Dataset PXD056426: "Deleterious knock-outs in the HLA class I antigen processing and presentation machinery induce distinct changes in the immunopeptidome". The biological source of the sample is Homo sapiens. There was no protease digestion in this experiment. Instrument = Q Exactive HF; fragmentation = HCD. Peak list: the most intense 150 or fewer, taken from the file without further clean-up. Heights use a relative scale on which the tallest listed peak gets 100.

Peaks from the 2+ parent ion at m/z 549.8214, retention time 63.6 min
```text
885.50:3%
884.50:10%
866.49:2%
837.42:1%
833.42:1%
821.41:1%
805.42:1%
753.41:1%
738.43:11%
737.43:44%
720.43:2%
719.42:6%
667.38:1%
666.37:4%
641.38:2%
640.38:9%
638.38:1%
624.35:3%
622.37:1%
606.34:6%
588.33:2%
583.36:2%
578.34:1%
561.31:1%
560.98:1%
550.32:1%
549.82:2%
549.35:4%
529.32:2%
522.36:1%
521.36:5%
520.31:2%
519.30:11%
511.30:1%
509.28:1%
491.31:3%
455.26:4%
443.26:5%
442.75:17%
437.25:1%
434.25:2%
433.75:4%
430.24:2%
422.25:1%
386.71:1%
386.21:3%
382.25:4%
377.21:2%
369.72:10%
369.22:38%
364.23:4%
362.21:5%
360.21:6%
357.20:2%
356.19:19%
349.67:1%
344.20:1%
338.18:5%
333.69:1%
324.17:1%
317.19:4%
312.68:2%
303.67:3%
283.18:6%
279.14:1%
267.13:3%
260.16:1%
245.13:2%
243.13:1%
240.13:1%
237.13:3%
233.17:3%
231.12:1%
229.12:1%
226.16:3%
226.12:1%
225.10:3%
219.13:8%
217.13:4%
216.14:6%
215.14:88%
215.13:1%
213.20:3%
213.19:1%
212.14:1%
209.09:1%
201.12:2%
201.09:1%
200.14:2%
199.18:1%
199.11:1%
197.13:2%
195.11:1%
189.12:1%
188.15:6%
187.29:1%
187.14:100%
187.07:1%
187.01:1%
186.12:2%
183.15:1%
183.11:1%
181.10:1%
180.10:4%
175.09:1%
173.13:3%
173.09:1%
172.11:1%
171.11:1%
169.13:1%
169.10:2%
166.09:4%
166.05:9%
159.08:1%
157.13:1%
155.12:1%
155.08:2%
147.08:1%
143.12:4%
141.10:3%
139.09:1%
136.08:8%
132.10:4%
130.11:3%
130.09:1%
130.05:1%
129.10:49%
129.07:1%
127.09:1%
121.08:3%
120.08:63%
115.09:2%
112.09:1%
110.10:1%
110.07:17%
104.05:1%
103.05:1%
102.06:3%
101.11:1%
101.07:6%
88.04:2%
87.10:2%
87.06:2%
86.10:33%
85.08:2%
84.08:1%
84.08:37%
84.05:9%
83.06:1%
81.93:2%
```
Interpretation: TLFPGKVHSL [99%]
Molecular formula: C52H83N13O13 | Calculated mass: 1097.6233 Da | Mass error: +4.5 ppm | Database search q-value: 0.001 | Organism: Homo sapiens | Precursor neutral mass: 1097.628 Da | Residues the ladder does not order: T1-L2
Assigned peaks: 132.10 y1, 219.13 y2, 356.19 y3, 455.26 y4, 583.36 y5, 640.38 y6, 737.43 y7, 369.22 y7(2+), 884.50 y8, 442.75 y8(2+), 215.14 b2, 362.21 b3, 201.12 y2-H2O, 338.18 y3-H2O, 437.25 y4-H2O, 283.18 y5-H2O(2+), 622.37 y6-H2O, 719.42 y7-H2O, 360.21 y7-H2O(2+), 866.49 y8-H2O, 433.75 y8-H2O(2+), 197.13 b2-H2O, 344.20 b3-H2O, 187.14 a2, 549.82 precursor(2+), 127.09 int(PG-CO), 155.08 int(PG), 186.12 int(GK), 217.13 int(FP-CO), 225.10 int(HS), 237.13 int(VH), 245.13 int(FP), 324.17 int(VHS), 382.25 int(PGKV), 422.25 int(GKVH), 430.24 int(FPGK), 519.30 int(PGKVH), 606.34 int(PGKVHS), 84.08 imm. K-NH3, 86.10 imm. L/I, 101.11 imm. K, 110.07 imm. H, 120.08 imm. F, 85.08 imm. K-NH3 13C, 87.10 imm. L/I 13C, 121.08 imm. F 13C, 188.15 a2 13C, 216.14 b2 13C, 357.20 y3 13C, 369.72 y7(2+) 13C, 434.25 y8-H2O(2+) 13C, 443.26 y8(2+) 13C, 520.31 int(PGKVH) 13C, 641.38 y6 13C, 720.43 y7-H2O 13C, 738.43 y7 13C, 885.50 y8 13C